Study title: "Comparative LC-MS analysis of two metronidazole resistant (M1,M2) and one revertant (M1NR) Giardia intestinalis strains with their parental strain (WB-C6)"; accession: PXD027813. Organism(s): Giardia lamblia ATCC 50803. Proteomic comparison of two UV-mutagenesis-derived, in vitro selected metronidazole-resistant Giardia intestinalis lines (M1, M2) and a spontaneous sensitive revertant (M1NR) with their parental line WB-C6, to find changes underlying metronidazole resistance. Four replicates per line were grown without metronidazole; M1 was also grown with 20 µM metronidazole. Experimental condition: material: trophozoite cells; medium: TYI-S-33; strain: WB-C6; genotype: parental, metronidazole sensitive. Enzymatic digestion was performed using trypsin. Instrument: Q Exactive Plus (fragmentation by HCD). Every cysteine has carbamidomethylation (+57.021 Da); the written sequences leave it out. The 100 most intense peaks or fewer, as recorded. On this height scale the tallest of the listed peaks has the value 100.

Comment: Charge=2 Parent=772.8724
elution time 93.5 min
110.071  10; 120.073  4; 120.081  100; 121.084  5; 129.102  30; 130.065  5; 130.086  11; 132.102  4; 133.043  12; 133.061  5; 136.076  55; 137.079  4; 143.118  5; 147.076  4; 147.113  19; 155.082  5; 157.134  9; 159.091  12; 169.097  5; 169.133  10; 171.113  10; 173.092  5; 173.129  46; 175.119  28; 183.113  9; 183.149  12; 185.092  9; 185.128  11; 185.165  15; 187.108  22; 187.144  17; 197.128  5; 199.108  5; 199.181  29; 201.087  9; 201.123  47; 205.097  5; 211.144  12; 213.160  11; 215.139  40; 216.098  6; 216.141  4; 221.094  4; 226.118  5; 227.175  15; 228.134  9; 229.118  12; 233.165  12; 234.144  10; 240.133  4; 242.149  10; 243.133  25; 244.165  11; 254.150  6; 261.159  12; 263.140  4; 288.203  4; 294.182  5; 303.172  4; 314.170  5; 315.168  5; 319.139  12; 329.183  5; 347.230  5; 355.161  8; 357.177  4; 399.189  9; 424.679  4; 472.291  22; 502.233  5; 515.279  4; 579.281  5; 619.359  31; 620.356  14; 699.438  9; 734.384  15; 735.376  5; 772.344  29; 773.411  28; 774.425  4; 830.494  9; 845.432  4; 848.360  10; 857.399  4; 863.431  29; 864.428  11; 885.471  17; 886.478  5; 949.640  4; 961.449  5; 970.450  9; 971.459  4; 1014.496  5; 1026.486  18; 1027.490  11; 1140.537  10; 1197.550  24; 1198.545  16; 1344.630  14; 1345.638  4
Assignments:
y(1) +R 175.119
y(2) +L 288.203
y(4) +PS 472.291
y(5) +F 619.359
y(6) +D 734.384
y(7) +E 863.431
y(8) +Y 1026.486
y(9) +N 1140.537
y(10) +G 1197.550
y(11) +F 1344.630
b(2) +SL 201.123
y(7)-H2O 845.432
b(2)-H2O 183.113
b(5)-NH3 502.233
a(2) 173.129
internal-FGN 319.139
imm F 120.081
imm Y 136.076
imm F+i 121.084
imm Y+i 137.079
y(7)+i 864.428
y(8)+i 1027.490
y(10)+i 1198.545
y(11)+i 1345.638
Call: SLFGNYEDFPSLR 99%
Molecular formula: C71H101N17O22
Calculated mass: 1543.7307 Da
Bonds covered: 10 of 12
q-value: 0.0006
Taxon: Giardia intestinalis
Observed mass: 1543.730 Da
Termini: one end was not made by the enzyme
Residues the ladder does not order: S1-L2, P10-S11